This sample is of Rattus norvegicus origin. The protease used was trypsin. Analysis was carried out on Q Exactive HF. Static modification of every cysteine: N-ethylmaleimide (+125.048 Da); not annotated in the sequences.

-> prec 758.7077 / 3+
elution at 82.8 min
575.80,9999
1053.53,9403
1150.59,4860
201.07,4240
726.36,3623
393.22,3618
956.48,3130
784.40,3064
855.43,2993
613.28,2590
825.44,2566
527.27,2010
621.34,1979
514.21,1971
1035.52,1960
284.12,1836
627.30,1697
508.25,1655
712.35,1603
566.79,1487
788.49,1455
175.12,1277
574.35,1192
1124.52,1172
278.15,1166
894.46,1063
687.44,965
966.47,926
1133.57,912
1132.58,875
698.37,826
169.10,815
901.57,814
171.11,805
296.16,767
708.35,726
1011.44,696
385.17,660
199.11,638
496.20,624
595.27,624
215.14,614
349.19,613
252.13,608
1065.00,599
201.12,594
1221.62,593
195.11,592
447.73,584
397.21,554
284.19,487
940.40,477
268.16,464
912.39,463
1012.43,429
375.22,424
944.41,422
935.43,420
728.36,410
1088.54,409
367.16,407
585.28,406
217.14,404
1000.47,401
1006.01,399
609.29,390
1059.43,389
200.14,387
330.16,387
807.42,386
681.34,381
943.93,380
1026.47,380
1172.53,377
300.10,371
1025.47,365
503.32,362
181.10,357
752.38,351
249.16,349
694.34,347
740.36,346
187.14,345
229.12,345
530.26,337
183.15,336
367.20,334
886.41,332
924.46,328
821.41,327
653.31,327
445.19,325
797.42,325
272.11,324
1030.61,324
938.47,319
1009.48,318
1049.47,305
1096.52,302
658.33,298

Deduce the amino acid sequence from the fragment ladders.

The precursor at m/z 758.7077, charge 3+, has a neutral mass of 2273.101 Da.

The y series goes from the C-terminus, and its starting value is water plus a proton (19.018):
y1 175.12: +156.10 = R
y3 393.22: +218.10 = a gap (could be A + F, in either order)
y4 508.25: +115.03 = D
y5 621.34: +113.09 = L/I
y6 784.40: +163.06 = Y
y7 855.43: +71.03 = A
y8 956.48: +101.05 = T
y9 1053.53: +97.05 = P
y10 1150.59: +97.06 = P
y11 1221.62: +71.03 = A
Between the last y ion and the whole peptide (MH+): 1052.49 = a stretch that the mass alone does not identify

Starting from a proton (1.007), the b series reads from the N-terminus:
b(n) 397.21: +396.20 = a stretch that the mass alone does not identify
b(n) 627.30: +230.09 = a gap (could be E + T, or M + V, in either order)
b(n) 726.36: +99.06 = V
b(n) 825.44: +99.08 = V
b(n) 1124.52: +299.08 = a gap (could be A + C(+125.05), in either order)

Joining the ladders at b 825.44 and y 1221.62: 228.06 = C(+125.05)

These singly charged ions give only part of the sequence: <gap 396.20><gap 230.09>VVCAPPTAYLD<gap 218.10>R. I and L are not distinguished.

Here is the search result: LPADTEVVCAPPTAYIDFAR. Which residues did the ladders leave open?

LPAD weighs 396.201, for the gap of 396.20.
TE weighs 230.090, for the gap of 230.09.
FA weighs 218.106, for the gap of 218.10.
Whole peptide: calculated 2273.104 Da, measured 2273.101.

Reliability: 0.99
Peak assignments: 575.80 y10++ | 1053.53 y9 | 1150.59 y10 | 726.36 b7 | 393.22 y3 | 956.48 y8 | 784.40 y6 | 855.43 y7 | 613.28 int. PADTEV | 825.44 b8 | 527.27 y9++ | 621.34 y5 | 514.21 int. PADTE | 1035.52 y9-H2O | 284.12 int. PAD | 627.30 b6 | 508.25 y4 | 566.79 y10-H2O++ | 175.12 y1 | 1124.52 b10 | 278.15 int. PPT-H2O | 1133.57 y10-H2O 13C | 1132.58 y10-H2O | 698.37 a7 | 169.10 int. PA | 171.11 int. PT-CO | 296.16 int. PPT | 708.35 b7-H2O | 385.17 int. PADT | 199.11 int. PT | 201.12 int. EV-CO | 1221.62 y11 | 195.11 int. PP | 397.21 b4 | 609.29 b6-H2O | 330.16 int. TEV | 807.42 b8-H2O | 300.10 int. CA | 181.10 int. PT-H2O | 229.12 int. EV | 530.26 int. PPTAY | 183.15 a2 | 367.20 int. APPT | 445.19 int. DTEV | 272.11 int. CA-CO | 938.47 y8-H2O